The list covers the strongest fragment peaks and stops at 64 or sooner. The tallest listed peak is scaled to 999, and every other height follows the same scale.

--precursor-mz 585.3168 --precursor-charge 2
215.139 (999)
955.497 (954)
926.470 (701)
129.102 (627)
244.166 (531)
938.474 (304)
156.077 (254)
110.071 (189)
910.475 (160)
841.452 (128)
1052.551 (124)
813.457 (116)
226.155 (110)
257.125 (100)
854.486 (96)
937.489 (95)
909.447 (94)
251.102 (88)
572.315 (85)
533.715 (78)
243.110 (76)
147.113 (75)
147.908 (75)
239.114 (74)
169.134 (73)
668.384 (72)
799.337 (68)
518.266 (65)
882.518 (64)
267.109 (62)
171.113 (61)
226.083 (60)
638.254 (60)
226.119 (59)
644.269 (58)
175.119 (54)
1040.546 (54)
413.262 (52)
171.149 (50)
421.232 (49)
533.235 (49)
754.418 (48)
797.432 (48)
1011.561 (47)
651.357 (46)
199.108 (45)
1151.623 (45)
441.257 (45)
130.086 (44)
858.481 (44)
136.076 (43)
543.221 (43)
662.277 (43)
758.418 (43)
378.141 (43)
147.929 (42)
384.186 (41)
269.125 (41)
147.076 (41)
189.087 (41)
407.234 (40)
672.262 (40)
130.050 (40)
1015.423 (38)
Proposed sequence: GTEKRPTANPV
Estimated confidence: near certain, 99%
Alternative assignments: none found
Modified residues: none; Chemical formula: C49H84N16O17; Theoretical neutral mass: 1168.6200 Da; Precursor mass error: -0.8 ppm; Bonds covered: 7 of 10; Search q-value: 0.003; Protein's organism: Caenorhabditis elegans; Order not fixed by the main ion series: G1-T2, P6-A8
Interpreted peaks:
215.139 (999) <y2>
955.497 (954) <b9>
926.470 (701) <unassigned>
129.102 (627) <unassigned>
244.166 (531) <unassigned>
938.474 (304) <b9-NH3>
156.077 (254) <unassigned>
110.071 (189) <unassigned>
910.475 (160) <unassigned>
841.452 (128) <b8>
1052.551 (124) <b10>
813.457 (116) <a8>
226.155 (110) <unassigned>
257.125 (100) <unassigned>
854.486 (96) <unassigned>
937.489 (95) <b9-H2O>
909.447 (94) <unassigned>
251.102 (88) <unassigned>
572.315 (85) <b5>
533.715 (78) <unassigned>
243.110 (76) <unassigned>
147.113 (75) <unassigned>
147.908 (75) <unassigned>
239.114 (74) <unassigned>
169.134 (73) <unassigned>
668.384 (72) <unassigned>
799.337 (68) <unassigned>
518.266 (65) <b10-NH3²⁺>
882.518 (64) <y8>
267.109 (62) <unassigned>
171.113 (61) <unassigned>
226.083 (60) <unassigned>
638.254 (60) <unassigned>
226.119 (59) <unassigned>
644.269 (58) <unassigned>
175.119 (54) <unassigned>
1040.546 (54) <unassigned>
413.262 (52) <unassigned>
171.149 (50) <unassigned>
421.232 (49) <b8²⁺>
533.235 (49) <unassigned>
754.418 (48) <y7>
797.432 (48) <unassigned>
1011.561 (47) <y9>
651.357 (46) <b6-H2O>
199.108 (45) <unassigned>
1151.623 (45) <unassigned>
441.257 (45) <unassigned>
130.086 (44) <unassigned>
858.481 (44) <unassigned>
136.076 (43) <unassigned>
543.221 (43) <unassigned>
662.277 (43) <unassigned>
758.418 (43) <unassigned>
378.141 (43) <unassigned>
147.929 (42) <unassigned>
384.186 (41) <internal PTAN>
269.125 (41) <unassigned>
147.076 (41) <unassigned>
189.087 (41) <unassigned>
407.234 (40) <unassigned>
672.262 (40) <unassigned>
130.050 (40) <unassigned>
1015.423 (38) <unassigned>

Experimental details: Biological source: Caenorhabditis elegans. Meiotic nuclei isolated from young adults; anti-HA immunoprecipitation of SYP-4::HA, SDS-PAGE, in-gel trypsin or chymotrypsin digestion; nanoLC C18 (HSS T3) coupled to Orbitrap Fusion Lumos, positive mode, data-dependent MS/MS; Mascot search with phospho (STY). The sample: strain: syp-4::ha(ie29); gfp::cosa-1(meIs8); genotype: HA-tagged SYP-4, GFP-tagged COSA-1; material: meiotic nuclei from germline; time: young adult (48 hours after L1); medium: peptone-enriched nematode growth medium with E. coli OP50; treatment: bait: anti-HA antibody (SYP-4::HA); extract: anti-HA immunoprecipitation, in-gel digestion. The digesting enzyme was chymotrypsin.